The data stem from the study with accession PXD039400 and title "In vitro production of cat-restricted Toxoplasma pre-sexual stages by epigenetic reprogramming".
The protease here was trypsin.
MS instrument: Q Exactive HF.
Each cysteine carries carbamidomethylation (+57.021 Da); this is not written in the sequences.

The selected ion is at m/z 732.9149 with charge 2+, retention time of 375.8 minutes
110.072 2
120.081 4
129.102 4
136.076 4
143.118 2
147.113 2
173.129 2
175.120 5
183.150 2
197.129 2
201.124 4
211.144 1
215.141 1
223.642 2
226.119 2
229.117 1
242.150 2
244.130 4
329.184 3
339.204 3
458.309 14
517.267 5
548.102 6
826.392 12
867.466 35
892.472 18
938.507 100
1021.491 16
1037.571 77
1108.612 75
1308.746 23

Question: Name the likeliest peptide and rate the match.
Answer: {"GVSLAVAFFDLLGR": "firm"}

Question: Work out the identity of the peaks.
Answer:
m/z 175.120: y1
m/z 458.309: y4
m/z 867.466: y7
m/z 938.507: y8
m/z 1037.571: y9
m/z 1108.612: y10
m/z 1308.746: y12
m/z 244.130: b3
m/z 226.119: b3-H2O
m/z 339.204: b4-H2O
m/z 129.102: a2
m/z 173.129: internal-SL-CO
m/z 201.124: internal-SL
m/z 229.117: internal-DL
m/z 242.150: internal-AVA
m/z 120.081: F immonium

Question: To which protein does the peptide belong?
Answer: Transmembrane protein (BN1205_006270, A0A0F7VED5, Toxoplasma gondii), residues 250 to 263.